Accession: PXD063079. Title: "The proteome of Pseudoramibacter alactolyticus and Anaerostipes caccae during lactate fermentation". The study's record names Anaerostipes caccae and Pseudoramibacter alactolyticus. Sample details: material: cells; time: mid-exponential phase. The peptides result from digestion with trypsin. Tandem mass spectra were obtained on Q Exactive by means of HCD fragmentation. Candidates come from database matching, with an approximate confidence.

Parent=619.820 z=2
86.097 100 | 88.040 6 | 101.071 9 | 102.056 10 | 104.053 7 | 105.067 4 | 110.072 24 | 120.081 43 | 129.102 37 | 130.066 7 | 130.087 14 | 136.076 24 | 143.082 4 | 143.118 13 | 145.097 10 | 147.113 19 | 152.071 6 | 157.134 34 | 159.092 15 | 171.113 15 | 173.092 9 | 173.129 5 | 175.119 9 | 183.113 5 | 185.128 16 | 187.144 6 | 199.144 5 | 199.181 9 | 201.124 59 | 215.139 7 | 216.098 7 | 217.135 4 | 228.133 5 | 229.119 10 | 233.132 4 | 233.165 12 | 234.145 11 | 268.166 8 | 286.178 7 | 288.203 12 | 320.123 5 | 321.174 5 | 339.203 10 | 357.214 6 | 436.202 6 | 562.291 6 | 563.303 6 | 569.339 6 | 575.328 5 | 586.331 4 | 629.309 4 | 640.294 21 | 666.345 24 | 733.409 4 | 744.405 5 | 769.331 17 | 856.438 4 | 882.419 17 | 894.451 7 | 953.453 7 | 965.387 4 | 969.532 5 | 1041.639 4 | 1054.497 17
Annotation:
* 86.10 = immonium L/I
* 88.04 = immonium D
* 102.06 = immonium E
* 120.08 = immonium F
* 129.10 = y1-H2O
* 130.09 = y1-NH3
* 145.10 = TA-CO internal
* 147.11 = y1
* 157.13 = a2
* 173.09 = TA internal
* 185.13 = b2
* 187.14 = IT-CO internal
* 215.14 = IT internal
* 234.15 = y2
* 268.17 = b3-H2O
* 286.18 = b3
* 320.12 = GFD internal
* 321.17 = y3
* 339.20 = b4-H2O
* 357.21 = b4
* 436.20 = y4
* 640.29 = y6
* 769.33 = y7
* 882.42 = y8
* 953.45 = y9
* 1054.50 = y10
Ranked matches:
  AITALEGFDSSK (confidence 99%)
PTMs: none; Cleavages seen: 9 of 11; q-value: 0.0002; Protein: HEPN domain protein (ANACAC_02345, B0MF10); Residues: 48-59; Measured neutral mass: 1237.625 Da; Order not fixed by the main ion series: A1-I2, G7-F8